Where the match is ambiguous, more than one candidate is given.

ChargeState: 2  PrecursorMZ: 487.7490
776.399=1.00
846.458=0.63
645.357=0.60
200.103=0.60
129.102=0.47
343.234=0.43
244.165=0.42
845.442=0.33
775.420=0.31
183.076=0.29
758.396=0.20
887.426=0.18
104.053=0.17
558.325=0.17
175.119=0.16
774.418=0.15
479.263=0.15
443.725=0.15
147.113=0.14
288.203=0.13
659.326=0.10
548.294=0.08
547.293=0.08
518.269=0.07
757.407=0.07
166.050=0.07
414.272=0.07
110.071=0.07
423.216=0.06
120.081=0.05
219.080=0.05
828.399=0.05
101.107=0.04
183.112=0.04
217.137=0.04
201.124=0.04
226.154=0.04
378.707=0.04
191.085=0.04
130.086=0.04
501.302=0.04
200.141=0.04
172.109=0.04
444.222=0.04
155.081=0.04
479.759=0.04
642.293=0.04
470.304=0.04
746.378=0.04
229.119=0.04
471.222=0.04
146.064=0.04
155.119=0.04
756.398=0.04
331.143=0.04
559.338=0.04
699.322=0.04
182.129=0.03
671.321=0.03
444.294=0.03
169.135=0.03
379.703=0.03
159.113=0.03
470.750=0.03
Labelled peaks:
- 175.119: y1
- 201.124: a2
- 229.119: b2
- 518.269: y6
- 746.378: y8
- 845.442: y9
Leading candidate: EVVEAGTGGR
Certainty: likely, 75%
Also possible: EVIEGGTGGR (long shot, 15%)
More than one peptide fits the precursor and some of the fragments.
Observed mass: 973.483 Da

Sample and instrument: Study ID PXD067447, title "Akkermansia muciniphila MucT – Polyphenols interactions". The biological material was derived from Akkermansia muciniphila ATCC BAA-835. Sample details: strain: MucT (ATCC BAA-835); material: cells; medium: basal medium; treatment: vehicle control; time: 21 h. Proteins were cut into peptides with trypsin. Fragmentation by HCD; spectra measured on Orbitrap Exploris 480.